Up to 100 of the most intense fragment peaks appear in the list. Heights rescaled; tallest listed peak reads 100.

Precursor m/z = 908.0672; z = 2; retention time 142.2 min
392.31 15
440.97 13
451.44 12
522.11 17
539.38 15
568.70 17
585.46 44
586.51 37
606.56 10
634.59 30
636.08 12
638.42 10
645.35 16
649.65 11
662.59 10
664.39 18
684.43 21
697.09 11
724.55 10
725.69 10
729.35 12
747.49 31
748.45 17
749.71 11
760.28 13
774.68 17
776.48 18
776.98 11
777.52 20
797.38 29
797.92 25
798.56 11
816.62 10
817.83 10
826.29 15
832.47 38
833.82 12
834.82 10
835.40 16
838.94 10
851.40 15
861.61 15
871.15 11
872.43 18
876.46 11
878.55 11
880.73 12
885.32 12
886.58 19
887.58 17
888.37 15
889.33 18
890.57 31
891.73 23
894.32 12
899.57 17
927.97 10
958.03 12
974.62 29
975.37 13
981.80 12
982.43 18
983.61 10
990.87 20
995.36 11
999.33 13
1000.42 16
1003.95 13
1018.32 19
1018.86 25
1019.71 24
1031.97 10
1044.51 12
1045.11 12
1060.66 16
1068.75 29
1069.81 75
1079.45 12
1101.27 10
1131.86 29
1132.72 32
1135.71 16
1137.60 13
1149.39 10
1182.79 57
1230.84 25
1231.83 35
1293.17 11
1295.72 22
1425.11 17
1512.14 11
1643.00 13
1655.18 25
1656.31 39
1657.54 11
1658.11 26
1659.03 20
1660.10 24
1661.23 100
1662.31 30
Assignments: {"y5": 585.46, "y6 +V": 684.43, "y9 +AIL": 981.80, "y10 +S": 1068.75, "b1 +[+304.2071]-S": 392.31, "b3 +EI": 634.59, "b4 +L": 747.49, "b7 +SAI": 1018.86, "b8 +L": 1131.86, "b9 +V": 1230.84, "b5-H2O": 816.62, "a3": 606.56, "b4 M+1": 748.45}
Peptide matches:
* [+304.2071]-SEILSAILVPLTVR 99%
Modifications: a TMTpro tag on the N-terminus
Molecular formula: C77[13C]7H148N18[15N]2O23
Intensity explained: 16%
Protein's organism: Mus musculus
Neutral mass: 1814.120 Da
Order not fixed by the main ion series: E2-I3, A6-I7, P10-R14

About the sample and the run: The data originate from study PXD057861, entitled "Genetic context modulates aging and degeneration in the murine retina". Species: Mus musculus. Recorded for this sample: material: retina; mixed conditions: nine mouse strains at 4, 12 and 18 months, both sexes, plus pooled carrier channel. Protein cleavage by trypsin. Acquisition: CID on Orbitrap Eclipse. Expect fragment mass errors of up to 0.5 m/z.